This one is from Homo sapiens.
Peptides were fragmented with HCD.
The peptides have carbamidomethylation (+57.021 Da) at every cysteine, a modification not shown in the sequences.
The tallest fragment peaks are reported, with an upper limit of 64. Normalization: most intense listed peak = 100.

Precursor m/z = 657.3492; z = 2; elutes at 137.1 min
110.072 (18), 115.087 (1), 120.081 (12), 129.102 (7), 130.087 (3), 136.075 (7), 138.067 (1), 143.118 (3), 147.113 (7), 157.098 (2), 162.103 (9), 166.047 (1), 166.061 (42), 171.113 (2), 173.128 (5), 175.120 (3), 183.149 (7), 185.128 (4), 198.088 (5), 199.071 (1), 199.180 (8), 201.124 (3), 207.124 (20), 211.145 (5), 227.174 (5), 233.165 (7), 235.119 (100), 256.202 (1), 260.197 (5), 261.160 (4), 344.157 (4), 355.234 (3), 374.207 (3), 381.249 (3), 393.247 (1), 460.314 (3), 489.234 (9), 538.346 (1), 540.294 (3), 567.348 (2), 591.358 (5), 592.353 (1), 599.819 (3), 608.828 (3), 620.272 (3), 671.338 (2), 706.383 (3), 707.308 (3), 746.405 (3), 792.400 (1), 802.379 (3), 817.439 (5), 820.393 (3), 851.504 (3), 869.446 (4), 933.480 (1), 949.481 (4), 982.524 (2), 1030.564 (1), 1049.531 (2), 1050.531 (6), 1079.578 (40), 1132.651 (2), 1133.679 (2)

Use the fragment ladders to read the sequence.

Neutral precursor mass: 1312.684 Da, from m/z 657.3492 at charge 2+.

y ladder (C-terminus first), start = water + proton (19.018):
y1 147.113: +128.095 = K
y2 260.197: +113.084 = L/I
y4 460.314: +200.117 = perhaps L/I + S, or T + V (order unknown)
y5 591.358: +131.044 = M
y6 706.383: +115.025 = a gap consistent with D
y7 869.446: +163.063 = Y
y8 982.524: +113.078 = L/I
y9 1079.578: +97.054 = P
What remains between the final y ion and the whole peptide (MH+)? 234.11 = perhaps A + Y, or F + S, or H + P (order unknown)

Result: {234.11}PLY{115.025}M{200.117}LK, incomplete where a mass is shown. L stands for leucine or isoleucine, which have the same mass.

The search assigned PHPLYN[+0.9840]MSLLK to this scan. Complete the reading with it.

234.11 = PH (calculated 234.112)
115.025 = N[+0.9840] (calculated 115.027)
200.117 = SL (calculated 200.116)
Total: 1312.685 Da calculated, 1312.684 Da from the precursor.

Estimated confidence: very strong
Ion assignments: 235.119 is b2; 1079.578 is y9; 207.124 is a2; 110.072 is H immonium; 489.234 is int(PLYN[+0.9840]); 199.180 is int(LL-CO); 183.149 is int(PL-CO); 136.075 is Y immonium; 147.113 is y1; 129.102 is y1-H2O; 211.145 is int(PL); 591.358 is y5; 173.128 is int(SL-CO); 260.197 is y2; 227.174 is int(LL); 869.446 is y7; 460.314 is y4; 540.294 is y9^2; 706.383 is y6; 201.124 is int(SL); 599.819 is y10-H2O^2; 130.087 is y1-NH3; 608.828 is y10^2; 707.308 is int(PLYN[+0.9840]MS); 374.207 is int(PLY); 620.272 is int(PLYN[+0.9840]M); 982.524 is y8